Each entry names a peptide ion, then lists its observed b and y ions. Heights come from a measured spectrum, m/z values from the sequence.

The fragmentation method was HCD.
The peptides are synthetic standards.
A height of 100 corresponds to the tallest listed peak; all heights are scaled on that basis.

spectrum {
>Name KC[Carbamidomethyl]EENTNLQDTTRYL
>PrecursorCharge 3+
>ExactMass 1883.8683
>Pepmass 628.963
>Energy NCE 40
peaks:
m/z 132.1019 (I=9) "y1"
m/z 289.1329 (I=17) "b2"
m/z 295.1652 (I=12) "y2"
m/z 331.1341 (I=2) "b5++"
m/z 381.6580 (I=5) "b6++"
m/z 418.1755 (I=15) "b3"
m/z 451.2664 (I=12) "y3"
m/z 495.2215 (I=3) "b8++"
m/z 547.2181 (I=21) "b4"
m/z 552.3140 (I=32) "y4"
m/z 653.3617 (I=81) "y5"
m/z 661.2610 (I=21) "b5"
m/z 762.3087 (I=13) "b6"
m/z 768.3887 (I=100) "y6"
m/z 876.3516 (I=22) "b7"
m/z 896.4472 (I=59) "y7"
m/z 989.4357 (I=5) "b8"
m/z 1009.5313 (I=13) "y8"
}

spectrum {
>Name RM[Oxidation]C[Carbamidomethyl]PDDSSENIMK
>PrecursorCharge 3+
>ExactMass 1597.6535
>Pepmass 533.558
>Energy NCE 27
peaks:
m/z 147.1128 (I=34) "y1"
m/z 232.5909 (I=12) "b3++"
m/z 278.1533 (I=20) "y2"
m/z 304.1438 (I=12) "b2"
m/z 338.6307 (I=14) "b5++"
m/z 396.1442 (I=11) "b6++"
m/z 439.6602 (I=13) "b7++"
m/z 464.1744 (I=100) "b3"
m/z 505.2803 (I=27) "y4"
m/z 568.2504 (I=12) "y10++"
m/z 634.3229 (I=33) "y5"
m/z 676.2542 (I=20) "b5"
m/z 721.3549 (I=61) "y6"
m/z 791.2811 (I=21) "b6"
m/z 808.3869 (I=32) "y7"
m/z 878.3131 (I=8) "b7"
m/z 923.4139 (I=33) "y8"
m/z 1038.4408 (I=8) "y9"
}

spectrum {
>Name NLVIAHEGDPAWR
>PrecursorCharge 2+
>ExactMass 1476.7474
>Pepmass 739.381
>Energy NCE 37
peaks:
m/z 175.1190 (I=9) "y1"
m/z 228.1343 (I=34) "b2"
m/z 327.2027 (I=31) "b3"
m/z 361.1983 (I=2) "y2"
m/z 440.2867 (I=3) "b4"
m/z 484.2227 (I=11) "y8++"
m/z 519.7412 (I=3) "y9++"
m/z 529.2881 (I=100) "y4"
m/z 576.2833 (I=3) "y10++"
m/z 625.8174 (I=2) "y11++"
m/z 648.3828 (I=2) "b6"
m/z 701.3365 (I=8) "y6"
m/z 830.3792 (I=10) "y7"
m/z 949.4738 (I=3) "b9"
m/z 967.4380 (I=16) "y8"
m/z 1038.4752 (I=20) "y9"
m/z 1151.5592 (I=13) "y10"
m/z 1250.6277 (I=3) "y11"
}

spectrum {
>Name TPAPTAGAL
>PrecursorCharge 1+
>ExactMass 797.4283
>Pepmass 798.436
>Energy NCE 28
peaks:
m/z 132.1019 (I=1) "y1"
m/z 199.1077 (I=9) "b2"
m/z 203.1390 (I=1) "y2"
m/z 260.1605 (I=1) "y3"
m/z 270.1448 (I=17) "b3"
m/z 331.1976 (I=4) "y4"
m/z 367.1976 (I=7) "b4"
m/z 432.2453 (I=2) "y5"
m/z 468.2453 (I=10) "b5"
m/z 529.2980 (I=100) "y6"
m/z 539.2824 (I=20) "b6"
m/z 596.3038 (I=9) "b7"
m/z 600.3351 (I=18) "y7"
m/z 667.3409 (I=20) "b8"
m/z 697.3879 (I=9) "y8"
}

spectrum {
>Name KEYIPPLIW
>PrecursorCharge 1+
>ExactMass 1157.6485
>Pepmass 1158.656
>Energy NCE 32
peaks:
m/z 205.0972 (I=2) "y1"
m/z 258.1448 (I=4) "b2"
m/z 318.1812 (I=4) "y2"
m/z 421.2082 (I=2) "b3"
m/z 528.3181 (I=7) "y4"
m/z 534.2922 (I=5) "b4"
m/z 625.3708 (I=100) "y5"
m/z 631.3450 (I=2) "b5"
m/z 728.3978 (I=2) "b6"
m/z 841.4818 (I=6) "b7"
m/z 954.5659 (I=6) "b8"
}

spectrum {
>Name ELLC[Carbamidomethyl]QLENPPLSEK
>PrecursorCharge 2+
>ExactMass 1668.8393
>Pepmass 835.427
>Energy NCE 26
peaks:
m/z 147.1128 (I=7) "y1"
m/z 243.1339 (I=28) "b2"
m/z 276.1554 (I=7) "y2"
m/z 356.2180 (I=10) "b3"
m/z 363.1874 (I=25) "y3"
m/z 476.2715 (I=2) "y4"
m/z 516.2487 (I=6) "b4"
m/z 573.3243 (I=12) "y5"
m/z 644.3073 (I=10) "b5"
m/z 657.8215 (I=14) "y11++"
m/z 670.3770 (I=100) "y6"
m/z 714.3636 (I=10) "y12++"
m/z 757.3913 (I=9) "b6"
m/z 784.4199 (I=35) "y7"
m/z 886.4339 (I=7) "b7"
m/z 913.4625 (I=34) "y8"
m/z 1000.4768 (I=14) "b8"
m/z 1026.5466 (I=28) "y9"
m/z 1154.6052 (I=18) "y10"
m/z 1307.6664 (I=1) "b11"
m/z 1314.6359 (I=16) "y11"
m/z 1427.7198 (I=2) "y12"
}

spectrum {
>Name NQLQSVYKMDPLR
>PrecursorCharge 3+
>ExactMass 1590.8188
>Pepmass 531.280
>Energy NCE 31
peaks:
m/z 175.1190 (I=14) "y1"
m/z 193.1315 (I=1) "y3++"
m/z 243.1088 (I=34) "b2"
m/z 288.2030 (I=1) "y2"
m/z 356.1928 (I=7) "b3"
m/z 380.2127 (I=10) "y6++"
m/z 385.2558 (I=100) "y3"
m/z 461.7444 (I=17) "y7++"
m/z 500.2827 (I=17) "y4"
m/z 511.2786 (I=9) "y8++"
m/z 554.7946 (I=43) "y9++"
m/z 618.8239 (I=41) "y10++"
m/z 631.3232 (I=36) "y5"
m/z 675.3659 (I=80) "y11++"
m/z 739.3952 (I=4) "y12++"
m/z 759.4182 (I=18) "y6"
m/z 922.4815 (I=22) "y7"
m/z 1021.5499 (I=4) "y8"
m/z 1108.5819 (I=18) "y9"
}

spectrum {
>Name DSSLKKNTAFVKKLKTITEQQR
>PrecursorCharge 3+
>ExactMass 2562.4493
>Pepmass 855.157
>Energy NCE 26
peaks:
m/z 175.1190 (I=12) "y1"
m/z 431.2361 (I=18) "y3"
m/z 560.2787 (I=15) "y4"
m/z 622.8697 (I=35) "y10++"
m/z 660.3695 (I=17) "b12++"
m/z 661.3264 (I=31) "y5"
m/z 686.9172 (I=17) "y11++"
m/z 724.4170 (I=80) "b13++"
m/z 774.4105 (I=16) "y6"
m/z 780.9590 (I=97) "b14++"
m/z 845.0065 (I=100) "b15++"
m/z 845.5042 (I=58) "y14++"
m/z 875.4581 (I=79) "y7"
m/z 895.5303 (I=21) "b16++"
m/z 896.0280 (I=25) "y15++"
m/z 952.0724 (I=42) "b17++"
m/z 953.0494 (I=58) "y16++"
m/z 1003.5531 (I=63) "y8"
m/z 1017.0969 (I=76) "y17++"
m/z 1081.1444 (I=33) "y18++"
m/z 1116.6372 (I=40) "y9"
}

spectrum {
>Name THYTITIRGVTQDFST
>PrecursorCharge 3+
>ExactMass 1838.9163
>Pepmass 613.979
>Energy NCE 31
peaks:
m/z 120.0655 (I=41) "y1"
m/z 207.0975 (I=35) "y2"
m/z 239.1139 (I=100) "b2"
m/z 354.1660 (I=2) "y3"
m/z 359.1819 (I=1) "b6++"
m/z 402.1772 (I=35) "b3"
m/z 493.7745 (I=3) "b8++"
m/z 503.2249 (I=11) "b4"
m/z 522.2853 (I=3) "b9++"
m/z 571.8195 (I=17) "b10++"
m/z 616.3090 (I=7) "b5"
m/z 622.3433 (I=16) "b11++"
m/z 686.3726 (I=10) "b12++"
m/z 717.3566 (I=7) "b6"
m/z 743.8860 (I=94) "b13++"
m/z 817.4203 (I=12) "b14++"
m/z 860.9363 (I=3) "b15++"
m/z 986.5418 (I=3) "b8"
m/z 1142.6317 (I=3) "b10"
m/z 1243.6793 (I=1) "b11"
m/z 1486.7649 (I=3) "b13"
}

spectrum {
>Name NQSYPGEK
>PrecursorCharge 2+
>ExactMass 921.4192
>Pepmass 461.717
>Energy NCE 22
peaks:
m/z 147.1128 (I=3) "y1"
m/z 243.1088 (I=48) "b2"
m/z 330.1408 (I=3) "b3"
m/z 333.1768 (I=3) "y3"
m/z 404.6954 (I=11) "y7++"
m/z 430.2296 (I=35) "y4"
m/z 593.2930 (I=17) "y5"
m/z 680.3250 (I=100) "y6"
}

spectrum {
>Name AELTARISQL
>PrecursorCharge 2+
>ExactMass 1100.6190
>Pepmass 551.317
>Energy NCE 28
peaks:
m/z 132.1019 (I=9) "y1"
m/z 201.0870 (I=91) "b2"
m/z 260.1605 (I=7) "y2"
m/z 314.1711 (I=15) "b3"
m/z 321.6821 (I=1) "b6++"
m/z 347.1925 (I=6) "y3"
m/z 378.2242 (I=1) "b7++"
m/z 394.7349 (I=1) "y7++"
m/z 415.2187 (I=7) "b4"
m/z 421.7402 (I=3) "b8++"
m/z 451.2769 (I=8) "y8++"
m/z 460.2766 (I=2) "y4"
m/z 485.7694 (I=3) "b9++"
m/z 616.3777 (I=11) "y5"
m/z 642.3569 (I=14) "b6"
m/z 687.4148 (I=39) "y6"
m/z 755.4410 (I=13) "b7"
m/z 788.4625 (I=100) "y7"
m/z 842.4730 (I=21) "b8"
m/z 901.5466 (I=89) "y8"
m/z 970.5316 (I=18) "b9"
m/z 1030.5891 (I=2) "y9"
}